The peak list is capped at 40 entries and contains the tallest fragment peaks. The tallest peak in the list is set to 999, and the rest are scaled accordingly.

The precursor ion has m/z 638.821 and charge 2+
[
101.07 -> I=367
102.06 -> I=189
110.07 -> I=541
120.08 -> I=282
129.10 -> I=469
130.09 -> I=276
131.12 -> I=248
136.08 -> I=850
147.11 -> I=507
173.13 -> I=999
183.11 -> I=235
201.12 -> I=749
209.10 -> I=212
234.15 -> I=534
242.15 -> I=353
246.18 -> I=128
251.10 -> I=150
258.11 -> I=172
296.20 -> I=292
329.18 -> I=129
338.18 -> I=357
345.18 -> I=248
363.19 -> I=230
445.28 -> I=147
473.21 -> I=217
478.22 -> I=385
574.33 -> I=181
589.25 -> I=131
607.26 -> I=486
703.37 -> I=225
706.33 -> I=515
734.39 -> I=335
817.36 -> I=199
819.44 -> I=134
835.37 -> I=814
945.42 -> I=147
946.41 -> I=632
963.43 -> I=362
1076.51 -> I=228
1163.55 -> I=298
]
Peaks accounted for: Imm-Q 101.07 | Imm-E 102.06 | y(1)-H2O 129.10 | y(1)-NH3 130.09 | y(1) 147.11 | a(2) 173.13 | b(2)-H2O 183.11 | b(2) 201.12 | y(2) 234.15 | int(LQ) 242.15 | int(QE) 258.11 | b(3)-H2O 296.20 | int(SLQ) 329.18 | y(3)-H2O 345.18 | y(3) 363.19 | y(8)-H2O^2 473.21 | y(4) 478.22 | y(5)-H2O 589.25 | y(5) 607.26 | y(6) 706.33 | y(7)-H2O 817.36 | y(7) 835.37 | y(8)-H2O 945.42 | y(8)-NH3 946.41 | y(8) 963.43 | y(9) 1076.51 | y(10) 1163.55
Assignment: LSLQEVEDESK, very high, 99%
PTMs: none; Chemical formula: C53H89N13O23; Calculated mass: 1275.6194 Da; Cleavages seen: 10 of 10; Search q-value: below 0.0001; Protein match: Glucose-inactivated glycerol proton symporter (HGT10, Q5A8J5); Position in protein: 498-508; Organism: Candida albicans; Observed mass: 1275.627 Da; Order taken from the database: none
Probable second peptide in the scan: TVHPIGEISDYEEAQVK, charge 3, m/z 638.99; its peaks: y(2) 246.18 | b(3) 338.18 | y(4) 445.28 | y(5) 574.33 | y(6) 703.37 | b(7) 734.39

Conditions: Organism: Candida albicans. Sample details: material: isolated mitochondria; extract: FASP trypsin digest. The digest was prepared with trypsin. Run on LTQ Orbitrap Elite, fragmented with HCD.